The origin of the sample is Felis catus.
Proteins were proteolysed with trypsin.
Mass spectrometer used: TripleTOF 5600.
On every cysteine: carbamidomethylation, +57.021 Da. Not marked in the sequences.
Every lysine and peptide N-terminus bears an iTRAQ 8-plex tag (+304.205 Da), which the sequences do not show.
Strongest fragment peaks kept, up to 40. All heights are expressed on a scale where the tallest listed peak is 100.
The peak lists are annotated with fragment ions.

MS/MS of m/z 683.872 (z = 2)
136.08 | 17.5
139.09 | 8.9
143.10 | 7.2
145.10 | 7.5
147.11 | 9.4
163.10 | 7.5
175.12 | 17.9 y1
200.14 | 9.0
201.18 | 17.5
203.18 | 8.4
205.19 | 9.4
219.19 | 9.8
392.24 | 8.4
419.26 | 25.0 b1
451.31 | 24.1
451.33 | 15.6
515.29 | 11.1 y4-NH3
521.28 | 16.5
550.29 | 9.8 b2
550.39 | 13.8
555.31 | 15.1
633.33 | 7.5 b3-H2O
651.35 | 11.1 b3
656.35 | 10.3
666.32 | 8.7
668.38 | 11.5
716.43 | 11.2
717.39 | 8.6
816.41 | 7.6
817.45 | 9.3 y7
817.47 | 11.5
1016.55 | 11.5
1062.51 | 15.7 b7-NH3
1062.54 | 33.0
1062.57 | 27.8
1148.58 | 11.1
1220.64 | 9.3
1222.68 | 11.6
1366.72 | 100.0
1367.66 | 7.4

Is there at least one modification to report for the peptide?
Nope.

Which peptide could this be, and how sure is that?
NMTPSPFLR
ID confidence: 99%

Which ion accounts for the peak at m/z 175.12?
The peak at m/z 175.12 comes from y1, that is, the last residue (R), charge 1+.